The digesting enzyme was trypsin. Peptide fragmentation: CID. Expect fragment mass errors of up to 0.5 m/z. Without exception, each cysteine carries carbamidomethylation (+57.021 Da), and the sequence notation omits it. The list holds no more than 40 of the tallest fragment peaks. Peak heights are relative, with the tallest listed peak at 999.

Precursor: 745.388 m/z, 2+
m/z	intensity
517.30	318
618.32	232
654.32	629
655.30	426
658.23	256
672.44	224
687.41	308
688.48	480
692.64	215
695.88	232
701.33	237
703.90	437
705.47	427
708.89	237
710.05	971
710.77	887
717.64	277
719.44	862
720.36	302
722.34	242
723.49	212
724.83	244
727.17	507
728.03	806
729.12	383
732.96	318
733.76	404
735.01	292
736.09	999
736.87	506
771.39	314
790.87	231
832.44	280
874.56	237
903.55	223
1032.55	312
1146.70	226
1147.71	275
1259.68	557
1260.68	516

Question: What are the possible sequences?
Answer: ASDLAEAITTEIQK
Conf.: 0.99

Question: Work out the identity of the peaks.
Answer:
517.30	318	y4
618.32	232	y5
654.32	629	unassigned
655.30	426	unassigned
658.23	256	b7
672.44	224	unassigned
687.41	308	unassigned
688.48	480	unassigned
692.64	215	unassigned
695.88	232	unassigned
701.33	237	unassigned
703.90	437	unassigned
705.47	427	unassigned
708.89	237	unassigned
710.05	971	y13^2+
710.77	887	unassigned
717.64	277	unassigned
719.44	862	y6
720.36	302	y6 13C
722.34	242	unassigned
723.49	212	unassigned
724.83	244	unassigned
727.17	507	unassigned
728.03	806	unassigned
729.12	383	unassigned
732.96	318	unassigned
733.76	404	unassigned
735.01	292	unassigned
736.09	999	parent-H2O^2+
736.87	506	unassigned
771.39	314	b8
790.87	231	unassigned
832.44	280	y7
874.56	237	unassigned
903.55	223	y8
1032.55	312	y9
1146.70	226	unassigned
1147.71	275	unassigned
1259.68	557	unassigned
1260.68	516	unassigned

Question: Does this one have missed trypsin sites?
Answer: None present.

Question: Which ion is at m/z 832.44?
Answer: Ion: y7. m/z: 832.44. Corresponds to the last 7 residues (ITTEIQK), charge 1+.

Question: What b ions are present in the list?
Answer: b7 and b8.

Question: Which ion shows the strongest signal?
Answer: The signal at m/z 736.09 corresponds to parent-H2O^2+, namely the whole peptide after loss of water.